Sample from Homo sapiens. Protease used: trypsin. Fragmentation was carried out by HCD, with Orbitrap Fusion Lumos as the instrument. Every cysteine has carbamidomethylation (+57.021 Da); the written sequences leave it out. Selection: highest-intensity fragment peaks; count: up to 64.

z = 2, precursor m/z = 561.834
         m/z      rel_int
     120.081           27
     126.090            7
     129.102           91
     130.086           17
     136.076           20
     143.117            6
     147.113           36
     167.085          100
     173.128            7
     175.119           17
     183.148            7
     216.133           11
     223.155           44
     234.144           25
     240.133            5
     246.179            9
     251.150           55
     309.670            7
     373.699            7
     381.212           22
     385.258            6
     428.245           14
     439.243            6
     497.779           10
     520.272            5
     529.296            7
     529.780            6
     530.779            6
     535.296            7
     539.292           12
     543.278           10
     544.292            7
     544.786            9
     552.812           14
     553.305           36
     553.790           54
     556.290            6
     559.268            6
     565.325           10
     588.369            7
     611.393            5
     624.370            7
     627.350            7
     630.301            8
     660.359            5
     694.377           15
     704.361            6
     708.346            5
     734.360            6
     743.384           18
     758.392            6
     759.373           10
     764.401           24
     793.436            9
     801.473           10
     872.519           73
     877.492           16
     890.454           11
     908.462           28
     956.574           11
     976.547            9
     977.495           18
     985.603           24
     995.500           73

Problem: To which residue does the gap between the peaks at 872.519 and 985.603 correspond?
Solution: They sit 113.084 apart, and that matches leucine or isoleucine (L/I) (residue mass 113.084).

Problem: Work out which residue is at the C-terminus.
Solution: K = lysine.

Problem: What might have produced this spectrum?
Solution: HLANVTQLVK 0.99

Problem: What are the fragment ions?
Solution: 147.113 [y1]; 246.179 [y2]; 588.369 [y5]; 801.473 [y7]; 872.519 [y8]; 985.603 [y9]; 251.150 [b2]; 535.296 [b5]; 764.401 [b7]; 877.492 [b8]; 439.243 [b8²⁺]; 976.547 [b9]; 129.102 [y1-H2O]; 130.086 [y1-NH3]; 428.245 [y8-NH3²⁺]; 309.670 [b6-H2O²⁺]; 373.699 [b7-H2O²⁺]; 223.155 [a2]
Further peaks fit a co-eluting peptide: KSDVEAIFSK [z=2] - 216.133 [b2]; 234.144 [y2]; 381.212 [y3]; 559.268 [b5]; 694.377 [y6]; 890.454 [b8]; 908.462 [y8]; 977.495 [b9]; 995.500 [y9]